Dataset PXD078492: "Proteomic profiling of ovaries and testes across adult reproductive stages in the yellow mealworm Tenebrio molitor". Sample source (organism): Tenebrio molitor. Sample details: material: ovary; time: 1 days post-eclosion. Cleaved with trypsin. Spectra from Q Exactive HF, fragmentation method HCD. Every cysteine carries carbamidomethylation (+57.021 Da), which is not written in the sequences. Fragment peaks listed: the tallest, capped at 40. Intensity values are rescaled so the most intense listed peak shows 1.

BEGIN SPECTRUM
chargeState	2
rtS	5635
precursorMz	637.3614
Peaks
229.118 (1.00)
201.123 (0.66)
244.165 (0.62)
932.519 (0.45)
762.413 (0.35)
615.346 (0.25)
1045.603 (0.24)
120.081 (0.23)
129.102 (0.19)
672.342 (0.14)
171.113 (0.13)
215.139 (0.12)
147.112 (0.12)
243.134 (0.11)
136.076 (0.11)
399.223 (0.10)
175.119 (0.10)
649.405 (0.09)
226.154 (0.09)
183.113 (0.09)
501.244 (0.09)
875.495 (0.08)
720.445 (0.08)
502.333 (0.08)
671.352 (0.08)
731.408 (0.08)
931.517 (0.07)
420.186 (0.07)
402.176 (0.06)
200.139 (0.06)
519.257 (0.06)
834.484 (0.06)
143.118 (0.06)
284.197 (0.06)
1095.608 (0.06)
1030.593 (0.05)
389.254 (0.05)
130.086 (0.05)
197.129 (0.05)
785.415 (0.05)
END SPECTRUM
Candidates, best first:
#1 VEIGLFGNTVPK (prob. 0.99)
Formula: C59H96N14O17 | Intensity explained: 77% | Bonds covered: 7 of 11 | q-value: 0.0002 | Stretches of unproven order: V1-E2, G7-V10
What each peak is: 120.08 is immonium F, 129.10 is y1-H2O, 130.09 is y1-NH3, 143.12 is int. IG-CO, 147.11 is y1, 171.11 is int. IG, 197.13 is int. VP, 201.12 is a2, 215.14 is int. EI-CO, 226.15 is y2-H2O, 229.12 is b2, 243.13 is int. EI, 244.17 is y2, 284.20 is int. IGL, 399.22 is b4, 420.19 is int. FGNT, 615.35 is y6, 762.41 is y7, 875.50 is y8, 932.52 is y9, 1045.60 is y10